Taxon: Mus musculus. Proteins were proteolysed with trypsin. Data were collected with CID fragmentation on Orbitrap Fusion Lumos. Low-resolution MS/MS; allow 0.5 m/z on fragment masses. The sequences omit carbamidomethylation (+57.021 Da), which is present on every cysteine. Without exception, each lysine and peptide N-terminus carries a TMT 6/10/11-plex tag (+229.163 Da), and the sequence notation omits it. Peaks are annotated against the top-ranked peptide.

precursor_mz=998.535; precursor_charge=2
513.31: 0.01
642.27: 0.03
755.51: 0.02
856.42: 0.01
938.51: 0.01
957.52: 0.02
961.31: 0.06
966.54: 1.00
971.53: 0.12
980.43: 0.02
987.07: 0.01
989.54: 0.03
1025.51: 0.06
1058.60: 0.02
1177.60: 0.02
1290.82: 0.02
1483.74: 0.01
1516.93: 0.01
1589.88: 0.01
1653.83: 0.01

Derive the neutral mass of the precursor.
Subtract 1.00728 from the m/z and multiply the result by 2: 1995.055 Da.

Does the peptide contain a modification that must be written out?
Yes. To report: oxidation on M15.

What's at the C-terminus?
R (arginine).

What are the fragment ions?
m/z 642.27: b(4)
m/z 755.51: b(5)
m/z 971.53: b(7)
m/z 989.54: p-H2O 2+
m/z 1025.51: y(9)
m/z 1058.60: b(8)
m/z 1516.93: b(12)

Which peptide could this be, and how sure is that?
IGIELTDSPYVVASM[Oxidation]R - 0.99

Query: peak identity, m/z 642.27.
Ion b(4) is the peak at m/z 642.27: the first 4 residues (IGIE), charge 1+.

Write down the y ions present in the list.
y9.